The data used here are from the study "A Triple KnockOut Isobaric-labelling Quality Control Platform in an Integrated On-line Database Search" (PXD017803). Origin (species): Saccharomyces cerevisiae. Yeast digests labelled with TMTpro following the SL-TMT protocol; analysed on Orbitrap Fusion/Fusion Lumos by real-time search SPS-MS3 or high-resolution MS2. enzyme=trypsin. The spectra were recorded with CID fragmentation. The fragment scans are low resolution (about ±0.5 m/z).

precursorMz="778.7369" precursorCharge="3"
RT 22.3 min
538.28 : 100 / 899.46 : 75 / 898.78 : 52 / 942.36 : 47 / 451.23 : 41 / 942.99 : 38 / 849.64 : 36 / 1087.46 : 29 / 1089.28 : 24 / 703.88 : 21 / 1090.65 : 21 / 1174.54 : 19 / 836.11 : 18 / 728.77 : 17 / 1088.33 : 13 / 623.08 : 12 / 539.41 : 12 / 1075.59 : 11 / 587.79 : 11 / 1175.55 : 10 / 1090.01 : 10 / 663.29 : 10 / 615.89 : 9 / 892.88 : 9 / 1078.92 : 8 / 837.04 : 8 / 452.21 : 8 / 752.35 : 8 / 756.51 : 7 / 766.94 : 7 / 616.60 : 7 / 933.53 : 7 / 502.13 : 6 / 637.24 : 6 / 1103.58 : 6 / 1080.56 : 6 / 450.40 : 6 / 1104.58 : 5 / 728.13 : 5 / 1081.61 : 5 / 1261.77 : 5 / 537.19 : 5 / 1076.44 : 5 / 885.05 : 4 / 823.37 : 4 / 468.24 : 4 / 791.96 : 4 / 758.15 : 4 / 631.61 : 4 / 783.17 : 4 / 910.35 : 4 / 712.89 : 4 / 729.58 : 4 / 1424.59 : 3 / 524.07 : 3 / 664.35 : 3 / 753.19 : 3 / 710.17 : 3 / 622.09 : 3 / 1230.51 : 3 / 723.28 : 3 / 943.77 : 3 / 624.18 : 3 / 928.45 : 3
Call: [iTRAQ8plex]-YGYGC[Carbamidomethyl]AVVSYSADVSK[iTRAQ8plex] (confidence 99%)
Modifications: an iTRAQ 8-plex tag on the N-terminus, carbamidomethylation on C5 and an iTRAQ 8-plex tag on K16
Formula: C90[13C]14H160N24[15N]2O32S
Theoretical neutral mass: 2333.1823 Da
Error: +2.8 ppm
Explained intensity: 50%
Cleavages seen: 9 of 15
Protein match: Pyrroline-5-carboxylate reductase (PRO3, P32263)
Residues: 141-156
Species: Saccharomyces cerevisiae
Observed mass: 2333.189 Da
Order not shown by the fragments: G2-V7, S9-Y10
Peak assignments:
y2+	538.28
b14++	898.78
b15++	942.36
y1+	451.23
b13++	849.64
b10-H2O++	703.88
b8+	1174.54
y2+ M+1	539.41
b7+	1075.59
b8++	587.79
b8+ M+1	1175.55
y1+ M+1	452.21
y4+	752.35
b11++	756.51
y3+	637.24
b7+ M+1	1076.44
y5+	823.37
b1+	468.24
b12++	791.96
y6+	910.35
b10++	712.89
b10+	1424.59
y4+ M+1	753.19